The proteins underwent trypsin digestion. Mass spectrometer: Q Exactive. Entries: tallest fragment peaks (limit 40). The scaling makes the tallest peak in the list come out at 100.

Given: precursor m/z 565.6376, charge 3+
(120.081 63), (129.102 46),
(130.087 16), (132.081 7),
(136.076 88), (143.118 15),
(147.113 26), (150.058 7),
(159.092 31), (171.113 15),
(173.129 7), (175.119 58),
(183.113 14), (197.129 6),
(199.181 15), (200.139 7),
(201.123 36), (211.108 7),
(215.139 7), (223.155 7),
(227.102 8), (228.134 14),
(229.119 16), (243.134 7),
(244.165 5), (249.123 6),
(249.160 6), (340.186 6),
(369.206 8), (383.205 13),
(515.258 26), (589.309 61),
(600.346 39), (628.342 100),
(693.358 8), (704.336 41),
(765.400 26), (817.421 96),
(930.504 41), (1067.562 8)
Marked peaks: 175.12: y1 | 589.31: y4 | 704.34: y5 | 817.42: y6 | 930.50: y7 | 1067.56: y8 | 515.26: b4 | 628.34: b5 | 765.40: b6 | 383.21: b6²⁺ | 600.35: a5 | 201.12: int ID-CO | 229.12: int ID | 159.09: immonium W
Rank 1: RTEQLHIIDWVER [99%]
Monoisotopic mass: 1693.8900 Da
Error: +0.6 ppm
Matched intensity: 58%
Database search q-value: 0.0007
Precursor neutral mass: 1693.891 Da
Order not shown by the fragments: R1-Q4, W10-E12